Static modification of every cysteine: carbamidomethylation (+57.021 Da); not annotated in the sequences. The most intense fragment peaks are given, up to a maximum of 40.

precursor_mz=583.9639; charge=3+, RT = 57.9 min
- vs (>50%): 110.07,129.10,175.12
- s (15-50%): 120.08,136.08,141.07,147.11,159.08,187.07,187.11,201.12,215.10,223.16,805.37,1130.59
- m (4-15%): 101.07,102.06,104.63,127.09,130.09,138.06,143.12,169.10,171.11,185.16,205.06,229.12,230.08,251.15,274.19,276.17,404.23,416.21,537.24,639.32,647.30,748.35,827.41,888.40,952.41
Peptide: GESAFKPASDDKLQTR
Confidence: strong
Alternatives: none close
Modified residues: none
Cleavages seen: 5 of 15
From protein: Gluconate 2-dehydrogenase cytochrome c subunit (L490_1253, A0ABR4R818)
Protein's organism: Bordetella bronchiseptica
Observed mass: 1748.870 Da
Assigned peaks:
ion	m/z
imm. Q	101.07
imm. E	102.06
imm. F	120.08
a2	159.08
y1	175.12
b2	187.07
y2	276.17
y3	404.23
y10	1130.59
Likely interfering peptide: DVM(ox)GTEDEVR [z=2] - b2 215.10, y2 274.19, y5 647.30, y6 748.35, y7 805.37, y8 952.41

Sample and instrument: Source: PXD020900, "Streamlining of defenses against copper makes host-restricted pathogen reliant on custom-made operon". organism=Bordetella bronchiseptica. Sample details: material: cells; medium: Stainer-Scholte medium. Digest: trypsin. Instrument for these spectra: Q Exactive.